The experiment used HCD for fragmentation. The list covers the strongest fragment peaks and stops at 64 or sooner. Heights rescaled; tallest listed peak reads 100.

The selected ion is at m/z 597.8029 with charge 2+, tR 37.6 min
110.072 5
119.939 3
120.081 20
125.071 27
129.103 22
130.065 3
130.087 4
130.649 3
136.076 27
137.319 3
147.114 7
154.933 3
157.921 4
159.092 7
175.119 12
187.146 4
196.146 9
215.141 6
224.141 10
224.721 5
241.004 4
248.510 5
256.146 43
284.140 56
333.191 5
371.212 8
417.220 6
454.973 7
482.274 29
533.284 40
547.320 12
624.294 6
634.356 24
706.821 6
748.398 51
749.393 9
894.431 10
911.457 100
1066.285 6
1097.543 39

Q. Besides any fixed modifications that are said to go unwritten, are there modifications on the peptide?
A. The answer is no.

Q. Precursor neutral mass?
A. Mass (neutral) 1193.591 Da, computed as (m/z − 1.00728) × 2.

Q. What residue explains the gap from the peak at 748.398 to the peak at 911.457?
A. Gap: 163.059 | Match: tyrosine (Y) | Residue mass: 163.063

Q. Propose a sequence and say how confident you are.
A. PWYNSTLASR
Probability: 99%

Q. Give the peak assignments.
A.
136.08  Y immonium
159.09  W immonium
175.12  y(1)
187.15  int(TL-CO)
215.14  int(TL)
256.15  a(2)
284.14  b(2)
333.19  y(3)
547.32  y(5)
634.36  y(6)
748.40  y(7)
894.43  y(8)-NH3
911.46  y(8)
1097.54  y(9)

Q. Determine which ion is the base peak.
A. It is y(8) at m/z 911.457: the last 8 residues (YNSTLASR), charge 1+.

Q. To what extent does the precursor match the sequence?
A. Calculated m/z: 597.7987; error: +7.0 ppm.

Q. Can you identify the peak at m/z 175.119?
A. You are looking at y(1) at m/z 175.119, which corresponds to the last residue (R), charge 1+.

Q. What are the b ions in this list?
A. b2.